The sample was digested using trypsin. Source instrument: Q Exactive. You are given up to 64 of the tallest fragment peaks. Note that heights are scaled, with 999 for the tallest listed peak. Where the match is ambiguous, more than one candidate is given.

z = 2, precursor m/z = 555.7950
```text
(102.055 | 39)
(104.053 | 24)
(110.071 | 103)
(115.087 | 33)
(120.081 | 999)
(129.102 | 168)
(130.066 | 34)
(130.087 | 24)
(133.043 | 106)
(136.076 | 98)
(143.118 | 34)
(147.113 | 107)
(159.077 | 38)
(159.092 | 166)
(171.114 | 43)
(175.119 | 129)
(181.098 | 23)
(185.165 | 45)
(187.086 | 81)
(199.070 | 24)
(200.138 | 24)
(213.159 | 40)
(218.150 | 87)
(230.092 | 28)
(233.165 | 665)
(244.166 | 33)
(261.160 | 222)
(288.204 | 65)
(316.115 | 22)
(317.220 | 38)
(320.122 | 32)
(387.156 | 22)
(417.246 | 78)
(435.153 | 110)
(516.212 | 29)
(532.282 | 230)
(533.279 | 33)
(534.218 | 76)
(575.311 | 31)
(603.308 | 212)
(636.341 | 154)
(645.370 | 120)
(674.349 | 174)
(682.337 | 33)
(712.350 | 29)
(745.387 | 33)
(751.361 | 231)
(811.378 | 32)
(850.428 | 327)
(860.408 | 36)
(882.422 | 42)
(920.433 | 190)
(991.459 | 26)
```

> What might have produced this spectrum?
FLVDGFDVAK (0.99)

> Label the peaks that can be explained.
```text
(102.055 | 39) unknown
(104.053 | 24) unknown
(110.071 | 103) unknown
(115.087 | 33) unknown
(120.081 | 999) immonium F
(129.102 | 168) y1-18
(130.066 | 34) unknown
(130.087 | 24) y1-17
(133.043 | 106) unknown
(136.076 | 98) unknown
(143.118 | 34) int VA-28
(147.113 | 107) y1
(159.077 | 38) unknown
(159.092 | 166) unknown
(171.114 | 43) int VA
(175.119 | 129) unknown
(181.098 | 23) unknown
(185.165 | 45) int LV-28
(187.086 | 81) unknown
(199.070 | 24) unknown
(200.138 | 24) y2-18
(213.159 | 40) int LV
(218.150 | 87) y2
(230.092 | 28) unknown
(233.165 | 665) a2
(244.166 | 33) unknown
(261.160 | 222) b2
(288.204 | 65) unknown
(316.115 | 22) unknown
(317.220 | 38) y3
(320.122 | 32) int DGF
(387.156 | 22) unknown
(417.246 | 78) unknown
(435.153 | 110) int DGFD
(516.212 | 29) unknown
(532.282 | 230) b5
(533.279 | 33) unknown
(534.218 | 76) unknown
(575.311 | 31) unknown
(603.308 | 212) unknown
(636.341 | 154) y6
(645.370 | 120) unknown
(674.349 | 174) unknown
(682.337 | 33) unknown
(712.350 | 29) unknown
(745.387 | 33) unknown
(751.361 | 231) y7
(811.378 | 32) unknown
(850.428 | 327) y8
(860.408 | 36) unknown
(882.422 | 42) unknown
(920.433 | 190) unknown
(991.459 | 26) unknown
```

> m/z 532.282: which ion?
That peak, m/z 532.282, is b5: the first 5 residues (FLVDG), charge 1+.

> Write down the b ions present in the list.
b2 and b5.

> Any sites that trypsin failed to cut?
Missed sites: 0.

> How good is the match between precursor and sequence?
Theoretical m/z = 555.7951, thus error = -0.2 ppm.